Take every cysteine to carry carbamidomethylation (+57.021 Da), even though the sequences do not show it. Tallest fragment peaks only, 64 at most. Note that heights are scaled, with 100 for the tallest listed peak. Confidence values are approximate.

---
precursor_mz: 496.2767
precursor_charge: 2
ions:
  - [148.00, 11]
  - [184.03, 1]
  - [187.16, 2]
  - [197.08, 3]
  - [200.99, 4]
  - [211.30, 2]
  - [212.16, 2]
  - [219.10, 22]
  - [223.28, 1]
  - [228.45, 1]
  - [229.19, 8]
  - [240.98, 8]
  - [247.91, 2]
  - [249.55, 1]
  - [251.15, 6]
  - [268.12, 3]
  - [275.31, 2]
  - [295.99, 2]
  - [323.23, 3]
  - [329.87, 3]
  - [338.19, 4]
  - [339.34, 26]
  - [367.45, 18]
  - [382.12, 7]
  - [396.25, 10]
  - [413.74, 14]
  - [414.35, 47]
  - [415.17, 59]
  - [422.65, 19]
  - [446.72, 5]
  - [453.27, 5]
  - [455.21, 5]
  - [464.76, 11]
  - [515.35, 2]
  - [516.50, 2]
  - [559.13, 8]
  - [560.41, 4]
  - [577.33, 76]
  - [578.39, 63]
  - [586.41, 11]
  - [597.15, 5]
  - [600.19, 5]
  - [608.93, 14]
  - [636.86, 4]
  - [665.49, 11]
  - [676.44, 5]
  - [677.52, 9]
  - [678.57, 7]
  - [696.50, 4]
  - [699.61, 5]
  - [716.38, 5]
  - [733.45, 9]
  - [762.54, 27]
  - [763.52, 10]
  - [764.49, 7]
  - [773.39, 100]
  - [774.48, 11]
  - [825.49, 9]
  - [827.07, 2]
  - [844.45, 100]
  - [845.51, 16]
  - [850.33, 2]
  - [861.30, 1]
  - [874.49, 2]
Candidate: KVSVYPVAQ[Deamidated]
How sure: very strong
Modified residues: deamidation on Q9
Chemical formula: C46H74N10O14
Monoisotopic mass: 990.5386 Da
Bond coverage: 5 of 8
Protein: Large ribosomal subunit protein bL27 (rpmA, P05657)
Organism: Bacillus subtilis
Neutral mass: 990.539 Da
Residues the ladder does not order: K1-S3, P6-V7
Fragment matches:
148.00  y(1)
211.30  b(2)-NH3
219.10  y(2)
396.25  b(4)-H2O
414.35  b(4)
415.17  y(4)
577.33  b(5)
677.52  y(6)
773.39  b(7)
774.48  b(7) isotope
844.45  b(8)
845.51  b(8) isotope

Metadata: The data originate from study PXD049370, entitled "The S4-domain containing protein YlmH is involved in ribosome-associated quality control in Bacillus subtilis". This sample is of Bacillus subtilis subsp. subtilis str. 168 origin. Recorded for this sample: strain: 168; material: cells; medium: LB; extract: anti-FLAG affinity pull-down, in-gel tryptic digest. Digestion: trypsin. Recorded on Q Exactive Plus. Expect fragment mass errors of up to 0.5 m/z.